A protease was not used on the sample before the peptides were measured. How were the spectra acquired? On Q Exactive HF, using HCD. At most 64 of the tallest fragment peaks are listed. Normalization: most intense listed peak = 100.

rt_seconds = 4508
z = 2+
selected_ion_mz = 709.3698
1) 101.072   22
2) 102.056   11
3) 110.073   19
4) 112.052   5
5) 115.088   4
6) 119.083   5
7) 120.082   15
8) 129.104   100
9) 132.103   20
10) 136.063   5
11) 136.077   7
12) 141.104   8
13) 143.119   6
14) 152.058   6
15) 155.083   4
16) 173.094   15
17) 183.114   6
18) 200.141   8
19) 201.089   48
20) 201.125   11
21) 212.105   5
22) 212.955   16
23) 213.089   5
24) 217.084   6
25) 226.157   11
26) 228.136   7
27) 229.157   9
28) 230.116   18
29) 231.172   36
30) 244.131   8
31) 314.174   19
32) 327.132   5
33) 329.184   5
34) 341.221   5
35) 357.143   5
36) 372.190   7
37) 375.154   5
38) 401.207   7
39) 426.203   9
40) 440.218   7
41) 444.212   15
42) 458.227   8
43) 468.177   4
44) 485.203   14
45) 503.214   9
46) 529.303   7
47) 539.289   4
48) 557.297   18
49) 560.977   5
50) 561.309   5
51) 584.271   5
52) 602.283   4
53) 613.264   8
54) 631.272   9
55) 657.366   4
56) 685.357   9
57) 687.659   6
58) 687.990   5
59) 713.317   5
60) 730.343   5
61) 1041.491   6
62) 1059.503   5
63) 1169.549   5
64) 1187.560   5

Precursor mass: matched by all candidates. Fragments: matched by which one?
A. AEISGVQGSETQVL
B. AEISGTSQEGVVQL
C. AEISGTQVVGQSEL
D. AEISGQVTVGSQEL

A; AEISGVQGSETQVL. Matching b and y ions: 10 for A, 6 for B, 5 for C and 6 for D.

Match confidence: firm
Matched peaks: 201.089 (b2), 231.172 (y2), 101.072 (imm. Q), 132.103 (y1), 314.174 (b3), 557.297 (b6), 173.094 (a2), 102.056 (imm. E), 685.357 (b7), 458.227 (b5), 244.131 (SGV internal), 529.303 (a6), 440.218 (b5-18), 372.190 (SGVQ internal), 401.207 (b4), 1041.491 (b11-18), 1187.560 (b12), 329.184 (TQV internal), 375.154 (GSET internal), 1059.503 (b11), 341.221 (y3-18), 1169.549 (b12-18), 657.366 (a7), 539.289 (b6-18)